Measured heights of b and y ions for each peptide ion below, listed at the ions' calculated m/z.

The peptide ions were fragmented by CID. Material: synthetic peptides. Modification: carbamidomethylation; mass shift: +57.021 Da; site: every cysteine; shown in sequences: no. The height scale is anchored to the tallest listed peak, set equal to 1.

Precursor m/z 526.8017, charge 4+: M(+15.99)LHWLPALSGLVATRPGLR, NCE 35
(175.12,0.02) [y1+]  (288.20,0.01) [y2+]  (299.69,0.02) [y5++]
(328.21,0.02) [y9+++]  (347.22,0.01) [y10+++]  (349.18,0.15) [b5++]
(350.22,0.11) [y6++]  (376.23,0.24) [y11+++]  (385.74,0.21) [y7++]
(398.19,0.19) [b3+]  (413.92,0.35) [y12+++]  (433.22,0.33) [b7++]
(435.27,0.45) [y8++]  (437.60,0.05) [y13+++]  (442.28,0.16) [y4+]
(469.95,0.72) [y14+++]  (489.77,1.00) [b8++]  (491.81,0.27) [y9++]
(507.65,0.04) [y15+++]  (520.32,0.97) [y10++]  (533.28,0.09) [b9++]
(554.98,0.14) [b15+++]  (561.79,0.09) [b10++]  (563.84,0.96) [y11++]
(569.67,0.03) [y16+++]  (584.26,0.03) [b4+]  (615.36,0.02) [y17+++]
(618.33,0.19) [b11++]  (620.38,0.44) [y12++]  (644.03,0.01) [b18+++]
(655.90,0.14) [y13++]  (667.87,0.21) [b12++]  (697.35,0.35) [b5+]
(699.43,0.04) [y6+]  (703.39,0.08) [b13++]  (704.43,0.36) [y14++]
(753.91,0.03) [b14++]  (865.44,0.26) [b7+]  (978.52,0.08) [b8+]
(979.08,0.05) [y18++]  (1122.58,0.01) [b10+]

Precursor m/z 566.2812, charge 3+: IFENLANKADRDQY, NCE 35
(182.08,0.03) [y1+]  (261.16,0.13) [b2+]  (390.20,0.02) [b3+]
(448.22,0.02) [y7++]  (465.76,0.03) [b8++]  (501.27,0.03) [b9++]
(504.25,0.02) [b4+]  (505.24,0.04) [y8++]  (540.76,0.16) [y9++]
(581.27,0.02) [y4+]  (597.30,0.03) [y10++]  (617.33,0.04) [b5+]
(636.84,0.02) [b11++]  (654.32,0.13) [y11++]  (688.37,0.02) [b6+]
(694.35,0.06) [b12++]  (696.29,0.08) [y5+]  (718.84,1.00) [y12++]
(758.38,0.47) [b13++]  (767.33,0.05) [y6+]  (792.38,0.39) [y13++]

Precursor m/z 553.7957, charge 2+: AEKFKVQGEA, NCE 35
(201.09,0.14) [b2+]  (276.12,0.07) [y3+]  (329.18,0.08) [b3+]
(404.18,0.08) [y4+]  (416.24,0.01) [b7++]  (444.75,0.18) [b8++]
(453.76,1.00) [y8++]  (476.25,0.22) [b4+]  (503.25,0.14) [y5+]
(509.27,0.55) [b9++]  (518.28,0.28) [y9++]  (604.35,0.08) [b5+]
(631.34,0.26) [y6+]  (703.41,0.16) [b6+]  (778.41,0.66) [y7+]
(831.47,0.23) [b7+]  (888.49,0.04) [b8+]  (906.50,0.22) [y8+]

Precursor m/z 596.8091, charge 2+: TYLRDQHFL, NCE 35
(265.12,0.02) [b2+]  (279.17,0.11) [y2+]  (408.21,0.01) [y6++]
(416.23,0.05) [y3+]  (457.73,0.56) [b7++]  (464.75,0.06) [y7++]
(531.26,1.00) [b8++]  (534.30,0.02) [b4+]  (544.29,0.09) [y4+]
(546.29,0.02) [y8++]  (649.33,0.30) [b5+]  (659.31,0.02) [y5+]
(777.39,0.11) [b6+]  (815.42,0.03) [y6+]  (914.45,0.29) [b7+]
(928.50,0.05) [y7+]

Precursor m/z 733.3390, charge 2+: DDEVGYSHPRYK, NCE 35
(231.06,0.05) [b2+]  (310.18,0.05) [y2+]  (360.10,0.16) [b3+]
(452.18,0.03) [b8++]  (459.17,0.04) [b4+]  (466.28,0.08) [y3+]
(475.75,0.02) [y7++]  (500.70,0.01) [b9++]  (504.26,0.22) [y8++]
(516.19,0.05) [b5+]  (553.79,0.21) [y9++]  (563.33,1.00) [y4+]
(578.75,0.09) [b10++]  (618.31,0.77) [y10++]  (660.29,0.26) [b11++]
(675.83,0.63) [y11++]  (679.26,0.49) [b6+]  (700.39,0.59) [y5+]
(766.29,0.04) [b7+]  (787.42,0.40) [y6+]  (903.35,0.31) [b8+]
(950.48,0.19) [y7+]  (1000.40,0.04) [b9+]  (1007.51,0.52) [y8+]
(1106.57,0.08) [y9+]  (1156.50,0.05) [b10+]  (1319.57,0.02) [b11+]

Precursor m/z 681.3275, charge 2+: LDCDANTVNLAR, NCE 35
(229.12,0.03) [b2+]  (246.16,0.15) [y2+]  (359.24,0.15) [y3+]
(389.15,0.11) [b3+]  (473.28,1.00) [y4+]  (504.18,0.17) [b4+]
(567.27,0.68) [y10++]  (572.35,0.44) [y5+]  (575.21,0.26) [b5+]
(624.79,0.11) [y11++]  (673.40,0.52) [y6+]  (689.26,0.05) [b6+]
(787.44,0.68) [y7+]  (790.30,0.13) [b7+]  (858.48,0.38) [y8+]
(889.37,0.23) [b8+]  (973.51,0.34) [y9+]  (1003.41,0.08) [b9+]
(1116.50,0.15) [b10+]  (1133.54,0.11) [y10+]  (1187.54,0.10) [b11+]
(1248.56,0.02) [y11+]

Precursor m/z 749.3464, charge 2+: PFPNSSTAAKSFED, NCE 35
(245.13,0.12) [b2+]  (263.09,0.02) [y2+]  (384.18,0.06) [y7++]
(410.16,0.01) [y3+]  (434.71,0.02) [y8++]  (456.22,0.01) [b4+]
(478.22,0.03) [y9++]  (497.19,0.02) [y4+]  (501.26,0.02) [b10++]
(521.74,0.02) [y10++]  (543.26,0.03) [b5+]  (544.77,0.06) [b11++]
(618.31,0.21) [b12++]  (625.28,0.18) [y5+]  (627.29,0.97) [y12++]
(630.29,0.04) [b6+]  (682.83,0.62) [b13++]  (696.32,0.17) [y6+]
(700.82,0.17) [y13++]  (731.34,1.00) [b7+]  (767.36,0.08) [y7+]
(802.37,0.04) [b8+]  (868.40,0.06) [y8+]  (873.41,0.10) [b9+]
(955.44,0.05) [y9+]  (1001.51,0.08) [b10+]  (1042.47,0.07) [y10+]
(1088.54,0.03) [b11+]  (1156.51,0.05) [y11+]  (1235.61,0.09) [b12+]
(1253.56,0.49) [y12+]

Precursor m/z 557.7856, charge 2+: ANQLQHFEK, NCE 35
(186.09,0.11) [b2+]  (276.16,0.12) [y2+]  (314.15,0.40) [b3+]
(401.22,0.02) [y6++]  (420.21,0.03) [b7++]  (423.22,0.66) [y3+]
(427.23,0.31) [b4+]  (465.25,0.36) [y7++]  (484.73,0.05) [b8++]
(522.27,0.51) [y8++]  (688.34,0.96) [y5+]  (692.35,0.43) [b6+]
(801.43,1.00) [y6+]  (839.42,0.30) [b7+]  (929.48,0.33) [y7+]
(968.46,0.70) [b8+]

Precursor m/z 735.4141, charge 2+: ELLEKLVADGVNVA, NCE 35
(303.17,0.07) [y3+]  (459.26,0.02) [y5+]  (485.26,0.07) [b4+]
(574.28,0.12) [y6+]  (584.33,0.04) [b11++]  (613.36,0.03) [b5+]
(614.35,0.03) [y12++]  (641.36,0.19) [b12++]  (645.32,0.24) [y7+]
(670.89,0.02) [y13++]  (690.89,1.00) [b13++]  (726.44,0.13) [b6+]
(744.39,0.02) [y8+]  (825.51,0.27) [b7+]  (857.47,0.02) [y9+]
(896.55,0.23) [b8+]  (985.57,0.01) [y10+]  (1011.57,0.11) [b9+]
(1114.61,0.01) [y11+]  (1167.66,0.30) [b11+]  (1281.70,0.05) [b12+]

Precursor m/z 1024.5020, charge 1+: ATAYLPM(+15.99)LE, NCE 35
(408.18,0.01) [y3+]  (505.23,1.00) [y4+]  (520.28,0.02) [b5+]
(618.32,0.11) [y5+]  (764.36,0.05) [b7+]  (781.38,0.06) [y6+]
(852.42,0.03) [y7+]  (877.45,0.20) [b8+]

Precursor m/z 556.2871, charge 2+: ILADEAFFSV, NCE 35
(205.12,0.50) [y2+]  (227.18,0.17) [b2+]  (298.21,0.03) [b3+]
(352.19,0.47) [y3+]  (413.24,0.10) [b4+]  (499.26,1.00) [y4+]
(542.28,0.40) [b5+]  (570.29,0.27) [y5+]  (613.32,0.63) [b6+]
(699.33,0.07) [y6+]  (760.39,0.67) [b7+]  (814.36,0.10) [y7+]
(885.40,0.07) [y8+]  (907.46,0.97) [b8+]  (994.49,0.33) [b9+]

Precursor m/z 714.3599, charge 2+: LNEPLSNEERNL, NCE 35
(228.13,0.08) [b2+]  (246.14,0.02) [y2+]  (357.18,0.25) [b3+]
(402.25,0.13) [y3+]  (454.23,0.02) [b4+]  (487.75,0.01) [y8++]
(531.29,0.15) [y4+]  (536.28,0.30) [y9++]  (567.31,0.12) [b5+]
(591.79,0.11) [b10++]  (600.80,0.25) [y10++]  (648.81,0.44) [b11++]
(654.35,0.07) [b6+]  (657.82,0.16) [y11++]  (660.33,0.13) [y5+]
(768.39,0.02) [b7+]  (774.37,0.15) [y6+]  (861.41,0.34) [y7+]
(897.43,0.04) [b8+]  (974.49,0.06) [y8+]  (1026.47,0.06) [b9+]
(1071.54,1.00) [y9+]  (1182.57,0.10) [b10+]  (1200.59,0.18) [y10+]